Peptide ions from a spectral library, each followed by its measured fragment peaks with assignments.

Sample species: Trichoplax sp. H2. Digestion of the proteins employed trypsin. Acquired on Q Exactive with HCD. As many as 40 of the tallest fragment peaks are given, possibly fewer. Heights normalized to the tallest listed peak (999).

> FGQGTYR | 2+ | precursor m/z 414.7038
70.066	89	?
72.081	114	?
73.048	73	?
74.060	38	imm T
84.045	100	imm Q-NH3
84.081	131	?
86.097	408	?
88.040	16	?
96.754	19	?
96.760	19	?
101.071	188	imm Q
102.055	41	?
110.071	76	?
120.081	999	imm F
120.090	18	?
129.066	15	?
129.102	150	?
130.086	41	?
136.075	75	imm Y
147.113	64	?
157.134	25	?
158.092	20	y1-NH3
169.061	15	?
173.128	20	?
175.119	132	y1
177.102	88	a2
185.165	22	?
186.087	24	internal GQ
189.087	17	?
205.097	108	b2
217.081	21	?
222.123	24	?
303.653	75	y5-H2O^2
326.966	19	?
338.182	20	y2
344.977	97	?
439.229	23	y3
496.250	181	y4
624.312	21	y5
681.331	43	y6
How sure: secure, 99%

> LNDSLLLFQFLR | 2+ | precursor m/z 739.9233
102.055	480	?
104.053	471	?
173.128	801	?
175.119	552	y1
183.112	124	?
201.123	417	?
228.134	200	b2
233.094	126	?
241.081	305	?
243.133	196	?
259.092	353	?
261.090	324	?
288.202	305	y2
311.134	168	?
390.131	123	?
402.245	541	?
412.180	119	b4-H2O
413.166	116	b4-NH3
473.282	999	?
511.249	153	?
529.258	147	?
563.325	145	y4
586.365	703	?
624.331	132	?
642.344	268	?
710.397	514	y5
715.408	505	?
755.428	157	?
823.482	522	y6
844.448	478	?
866.461	144	?
884.471	241	?
936.564	463	y7
937.579	155	?
973.490	403	?
1049.646	136	y8
1102.532	439	?
1136.674	124	y9
1233.575	211	?
1251.697	174	y10
How sure: secure, 99%